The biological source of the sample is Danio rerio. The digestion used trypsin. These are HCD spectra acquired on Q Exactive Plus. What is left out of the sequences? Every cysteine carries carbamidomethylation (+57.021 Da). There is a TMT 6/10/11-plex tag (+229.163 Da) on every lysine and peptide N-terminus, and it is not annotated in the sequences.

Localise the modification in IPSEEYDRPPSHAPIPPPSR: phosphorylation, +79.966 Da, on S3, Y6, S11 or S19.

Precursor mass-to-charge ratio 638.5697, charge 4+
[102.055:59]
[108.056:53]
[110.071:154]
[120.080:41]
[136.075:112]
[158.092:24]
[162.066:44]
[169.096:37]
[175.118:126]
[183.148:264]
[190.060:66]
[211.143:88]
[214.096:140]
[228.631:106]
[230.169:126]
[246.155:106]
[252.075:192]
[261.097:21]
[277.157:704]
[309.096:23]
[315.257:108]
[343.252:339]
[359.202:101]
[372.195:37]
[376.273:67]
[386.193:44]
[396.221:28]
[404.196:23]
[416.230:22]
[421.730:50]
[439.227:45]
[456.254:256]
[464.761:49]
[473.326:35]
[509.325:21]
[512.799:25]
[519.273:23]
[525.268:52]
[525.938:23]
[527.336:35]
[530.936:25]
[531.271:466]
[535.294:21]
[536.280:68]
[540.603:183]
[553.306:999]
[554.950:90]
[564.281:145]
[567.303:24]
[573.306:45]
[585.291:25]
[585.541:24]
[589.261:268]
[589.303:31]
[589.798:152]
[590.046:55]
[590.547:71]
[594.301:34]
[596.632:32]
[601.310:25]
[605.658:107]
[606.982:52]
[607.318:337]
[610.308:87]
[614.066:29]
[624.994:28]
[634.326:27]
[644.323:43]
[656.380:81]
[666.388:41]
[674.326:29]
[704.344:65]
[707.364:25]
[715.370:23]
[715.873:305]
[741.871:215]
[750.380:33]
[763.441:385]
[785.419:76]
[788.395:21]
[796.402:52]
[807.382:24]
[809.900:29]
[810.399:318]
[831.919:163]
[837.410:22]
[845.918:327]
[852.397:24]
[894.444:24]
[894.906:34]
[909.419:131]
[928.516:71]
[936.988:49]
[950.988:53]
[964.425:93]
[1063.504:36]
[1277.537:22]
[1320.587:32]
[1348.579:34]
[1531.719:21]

The modified site is S11, giving IPSEEYDRPPS(ph)HAPIPPPSR. The evidence from b8++ at 610.308, b10++ at 707.364 and b7 at 1063.504 fits S11 and not Y6. ion(s): b8++ at 610.308, b4 at 656.380 and b5 at 785.419 | fits: S11 | does not fit: S3. The modification must be on S11, not on S19, to fit y5++ at 277.157, y5 at 553.306 and y7 at 763.441.

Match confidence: almost certain, 99%
Peak labels: 102.055 is immonium E | 110.071 is immonium H | 136.075 is immonium Y | 158.092 is y1-NH3 | 169.096 is AP internal | 175.118 is y1 | 183.148 is PI-CO internal | 211.143 is PI internal | 228.631 is y4++ | 230.169 is intact tag | 277.157 is y5++ | 315.257 is a1 | 343.252 is b1 | 359.202 is y3 | 439.227 is y4-NH3 | 456.254 is y4 | 509.325 is b3-H2O | 527.336 is b3 | 535.294 is y5-H2O | 536.280 is y5-NH3 | 553.306 is y5 | 610.308 is b8++ | 614.066 is p-H3PO4++++ | 656.380 is b4 | 666.388 is y6 | 707.364 is b10++ | 741.871 is b11-H3PO4++ | 763.441 is y7 | 785.419 is b5 | 810.399 is b12-H3PO4++ | 845.918 is b13-H3PO4++ | 894.444 is b14-H3PO4++ | 894.906 is b13++ | 950.988 is b15-H3PO4++ | 1063.504 is b7